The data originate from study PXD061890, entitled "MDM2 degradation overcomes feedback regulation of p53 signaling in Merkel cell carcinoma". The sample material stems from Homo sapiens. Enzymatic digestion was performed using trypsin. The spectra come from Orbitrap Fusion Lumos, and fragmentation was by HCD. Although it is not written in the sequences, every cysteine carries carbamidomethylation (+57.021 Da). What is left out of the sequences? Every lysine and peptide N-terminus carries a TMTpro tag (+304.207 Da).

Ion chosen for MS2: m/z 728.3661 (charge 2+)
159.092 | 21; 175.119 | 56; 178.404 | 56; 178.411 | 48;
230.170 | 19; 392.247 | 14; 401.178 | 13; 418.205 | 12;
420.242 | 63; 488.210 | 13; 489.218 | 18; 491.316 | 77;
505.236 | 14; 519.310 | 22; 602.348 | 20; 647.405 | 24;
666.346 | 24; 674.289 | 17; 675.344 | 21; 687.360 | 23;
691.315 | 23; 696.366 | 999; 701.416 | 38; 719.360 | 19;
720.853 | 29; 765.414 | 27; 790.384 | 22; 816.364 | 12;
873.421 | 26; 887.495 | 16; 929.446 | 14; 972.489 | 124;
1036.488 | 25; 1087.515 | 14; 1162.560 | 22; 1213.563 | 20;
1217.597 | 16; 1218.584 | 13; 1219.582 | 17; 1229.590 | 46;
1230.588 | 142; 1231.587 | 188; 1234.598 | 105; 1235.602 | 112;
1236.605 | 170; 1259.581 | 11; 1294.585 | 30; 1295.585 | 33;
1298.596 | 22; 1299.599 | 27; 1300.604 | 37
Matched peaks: 175.119 [y1+ +R] | 418.205 [y3+ +NE] | 505.236 [y4+ +S] | 691.315 [y5+ +W] | 790.384 [y6+ +V] | 1036.488 [y8+ +VM[Oxidation]] | 420.242 [b1+ +D] | 519.310 [b2+ +V] | 666.346 [b3+ +M[Oxidation]] | 765.414 [b4+ +V] | 401.178 [y3-NH3+] | 488.210 [y4-NH3+] | 674.289 [y5-NH3+] | 873.421 [y7-CH4SO+] | 972.489 [y8-CH4SO+] | 602.348 [b3-CH4SO+] | 701.416 [b4-CH4SO+] | 887.495 [b5-CH4SO+] | 392.247 [a1+] | 491.316 [a2+] | 696.366 [parent-CH4SO++] | 719.360 [parent-H2O++] | 159.092 [imm. W]
Match: DVM[Oxidation]VWSNER - confident, 99%
Monoisotopic mass: 1454.7149 Da
Error: +1.9 ppm
Protein match: Liprin-alpha-3 (PPFIA3, O75145)
Organism: Homo sapiens
Observed mass: 1454.718 Da